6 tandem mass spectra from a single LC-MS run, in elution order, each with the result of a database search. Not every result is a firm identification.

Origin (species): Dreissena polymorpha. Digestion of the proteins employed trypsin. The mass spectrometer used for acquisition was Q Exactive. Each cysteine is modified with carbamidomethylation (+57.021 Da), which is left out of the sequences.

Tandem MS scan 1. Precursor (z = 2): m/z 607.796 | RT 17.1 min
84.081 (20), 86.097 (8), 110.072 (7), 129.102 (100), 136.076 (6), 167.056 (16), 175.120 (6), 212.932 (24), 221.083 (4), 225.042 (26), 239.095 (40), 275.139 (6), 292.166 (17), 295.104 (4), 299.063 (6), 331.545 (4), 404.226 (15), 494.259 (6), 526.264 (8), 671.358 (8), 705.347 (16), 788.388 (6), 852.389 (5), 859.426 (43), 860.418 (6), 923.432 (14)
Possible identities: {"YKAM(+15.99)VSDATGR": "98%"}
Assigned peaks:
84.081 20 Imm-K-NH3
86.097 8 ?
110.072 7 ?
129.102 100 ?
136.076 6 Imm-Y
167.056 16 ?
175.120 6 y1
212.932 24 ?
221.083 4 ?
225.042 26 ?
239.095 40 ?
275.139 6 b2-NH3
292.166 17 b2
295.104 4 ?
299.063 6 ?
331.545 4 ?
404.226 15 y4
494.259 6 ?
526.264 8 y10 2+
671.358 8 ?
705.347 16 y7
788.388 6 y8-CH4SO
852.389 5 y8
859.426 43 y9-CH4SO
860.418 6 ?
923.432 14 y9

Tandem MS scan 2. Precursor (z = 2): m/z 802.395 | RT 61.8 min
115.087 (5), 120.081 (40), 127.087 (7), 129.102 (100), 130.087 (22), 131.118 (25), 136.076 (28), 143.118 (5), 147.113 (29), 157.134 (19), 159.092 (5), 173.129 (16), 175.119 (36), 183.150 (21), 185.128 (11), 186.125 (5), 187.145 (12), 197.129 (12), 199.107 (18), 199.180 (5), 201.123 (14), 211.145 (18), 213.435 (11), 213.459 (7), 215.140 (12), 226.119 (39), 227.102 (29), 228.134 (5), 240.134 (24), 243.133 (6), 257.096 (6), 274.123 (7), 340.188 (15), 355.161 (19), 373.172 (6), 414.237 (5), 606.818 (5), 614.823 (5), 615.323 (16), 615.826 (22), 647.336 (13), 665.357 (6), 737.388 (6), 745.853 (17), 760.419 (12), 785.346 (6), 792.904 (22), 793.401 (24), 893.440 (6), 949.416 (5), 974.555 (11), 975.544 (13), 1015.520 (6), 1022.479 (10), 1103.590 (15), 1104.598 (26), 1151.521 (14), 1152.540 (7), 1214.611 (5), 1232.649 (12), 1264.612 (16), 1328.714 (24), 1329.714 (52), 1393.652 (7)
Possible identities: {"IPELEEENENFIK": "98%"}
Assigned peaks:
115.087 5 ?
120.081 40 Imm-F
127.087 7 ?
129.102 100 y1-H2O
130.087 22 y1-NH3
131.118 25 ?
136.076 28 ?
143.118 5 ?
147.113 29 y1
157.134 19 ?
159.092 5 ?
173.129 16 ?
175.119 36 ?
183.150 21 a2
185.128 11 ?
186.125 5 ?
187.145 12 ?
197.129 12 ?
199.107 18 ?
199.180 5 ?
201.123 14 ?
211.145 18 b2
213.435 11 ?
213.459 7 ?
215.140 12 ?
226.119 39 ?
227.102 29 ?
228.134 5 ?
240.134 24 ?
243.133 6 ?
257.096 6 ?
274.123 7 ?
340.188 15 b3
355.161 19 ?
373.172 6 ?
414.237 5 ?
606.818 5 ?
614.823 5 ?
615.323 16 ?
615.826 22 ?
647.336 13 ?
665.357 6 ?
737.388 6 ?
745.853 17 y12 2+
760.419 12 ?
785.346 6 ?
792.904 22 ?
793.401 24 ?
893.440 6 y7
949.416 5 ?
974.555 11 ?
975.544 13 ?
1015.520 6 ?
1022.479 10 y8
1103.590 15 ?
1104.598 26 ?
1151.521 14 y9
1152.540 7 ?
1214.611 5 ?
1232.649 12 ?
1264.612 16 y10
1328.714 24 ?
1329.714 52 ?
1393.652 7 y11

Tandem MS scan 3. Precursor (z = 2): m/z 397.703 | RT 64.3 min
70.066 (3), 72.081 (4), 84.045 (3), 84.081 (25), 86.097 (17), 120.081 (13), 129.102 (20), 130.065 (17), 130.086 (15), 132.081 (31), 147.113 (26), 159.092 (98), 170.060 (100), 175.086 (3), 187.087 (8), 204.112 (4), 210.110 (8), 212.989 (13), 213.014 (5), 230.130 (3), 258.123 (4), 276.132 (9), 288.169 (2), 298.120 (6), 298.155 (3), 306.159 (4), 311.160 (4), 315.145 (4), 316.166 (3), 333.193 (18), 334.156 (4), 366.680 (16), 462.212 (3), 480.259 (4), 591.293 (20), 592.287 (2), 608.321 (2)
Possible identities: unassigned

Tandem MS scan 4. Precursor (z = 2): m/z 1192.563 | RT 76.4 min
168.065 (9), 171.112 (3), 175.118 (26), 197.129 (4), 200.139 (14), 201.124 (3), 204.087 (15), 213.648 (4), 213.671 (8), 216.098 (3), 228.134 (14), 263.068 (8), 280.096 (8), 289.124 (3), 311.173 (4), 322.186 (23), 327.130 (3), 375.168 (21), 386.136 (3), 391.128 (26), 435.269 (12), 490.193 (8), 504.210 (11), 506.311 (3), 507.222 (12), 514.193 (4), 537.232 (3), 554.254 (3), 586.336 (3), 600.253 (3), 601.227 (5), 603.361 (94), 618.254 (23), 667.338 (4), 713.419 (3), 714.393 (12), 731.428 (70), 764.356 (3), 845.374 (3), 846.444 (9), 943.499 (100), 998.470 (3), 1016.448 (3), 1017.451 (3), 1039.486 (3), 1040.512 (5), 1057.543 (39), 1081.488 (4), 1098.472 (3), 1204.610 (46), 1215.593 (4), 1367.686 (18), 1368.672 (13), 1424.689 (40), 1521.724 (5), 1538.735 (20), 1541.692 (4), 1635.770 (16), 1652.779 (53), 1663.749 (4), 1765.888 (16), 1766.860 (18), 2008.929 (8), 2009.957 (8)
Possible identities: unknown
Several fragments fit a peptide of similar m/z: NIM(+15.99)DQINNGYFNPDQPALFR/2 at m/z 1192.06, with y1 175.118, b2 228.134, y2 322.186, b3 375.168, y3 435.269, b4 490.193, y4 506.311, y5 603.361, b5 618.254, y7 846.444, y8 943.499, b9 1016.448, y9 1057.543, y10 1204.610, y12 1424.689, y13 1538.735, y14 1652.779

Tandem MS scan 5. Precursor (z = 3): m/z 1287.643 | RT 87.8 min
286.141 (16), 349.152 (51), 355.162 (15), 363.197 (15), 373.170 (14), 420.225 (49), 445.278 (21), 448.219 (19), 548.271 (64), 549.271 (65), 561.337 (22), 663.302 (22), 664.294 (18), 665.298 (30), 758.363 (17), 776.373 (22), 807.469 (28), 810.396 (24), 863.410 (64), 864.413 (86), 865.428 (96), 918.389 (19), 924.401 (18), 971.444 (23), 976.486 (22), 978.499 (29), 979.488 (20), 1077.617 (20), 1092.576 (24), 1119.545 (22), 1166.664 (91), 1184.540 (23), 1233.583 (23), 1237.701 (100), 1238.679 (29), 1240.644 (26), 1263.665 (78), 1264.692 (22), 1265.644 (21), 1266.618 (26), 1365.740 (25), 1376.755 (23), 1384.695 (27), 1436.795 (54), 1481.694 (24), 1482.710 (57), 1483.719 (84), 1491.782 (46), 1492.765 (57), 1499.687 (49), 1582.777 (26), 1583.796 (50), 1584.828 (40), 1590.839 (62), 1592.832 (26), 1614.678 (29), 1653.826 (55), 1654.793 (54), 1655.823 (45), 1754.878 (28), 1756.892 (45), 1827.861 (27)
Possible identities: unknown

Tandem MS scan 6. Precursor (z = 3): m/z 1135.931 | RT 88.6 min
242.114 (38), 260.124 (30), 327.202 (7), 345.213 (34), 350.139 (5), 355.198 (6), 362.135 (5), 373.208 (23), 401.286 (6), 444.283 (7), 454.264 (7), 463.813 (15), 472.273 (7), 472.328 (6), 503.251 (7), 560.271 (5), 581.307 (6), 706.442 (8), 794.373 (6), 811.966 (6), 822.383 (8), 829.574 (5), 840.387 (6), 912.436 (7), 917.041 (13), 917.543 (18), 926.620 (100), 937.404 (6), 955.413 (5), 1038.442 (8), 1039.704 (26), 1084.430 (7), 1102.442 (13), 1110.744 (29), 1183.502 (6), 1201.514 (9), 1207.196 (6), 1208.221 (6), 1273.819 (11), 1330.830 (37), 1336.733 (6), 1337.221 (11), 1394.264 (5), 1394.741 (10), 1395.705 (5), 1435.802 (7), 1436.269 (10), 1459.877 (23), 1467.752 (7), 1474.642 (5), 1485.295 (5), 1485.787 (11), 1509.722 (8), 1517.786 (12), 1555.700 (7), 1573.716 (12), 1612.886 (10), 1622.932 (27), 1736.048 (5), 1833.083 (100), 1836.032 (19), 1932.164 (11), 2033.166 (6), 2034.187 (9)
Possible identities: unknown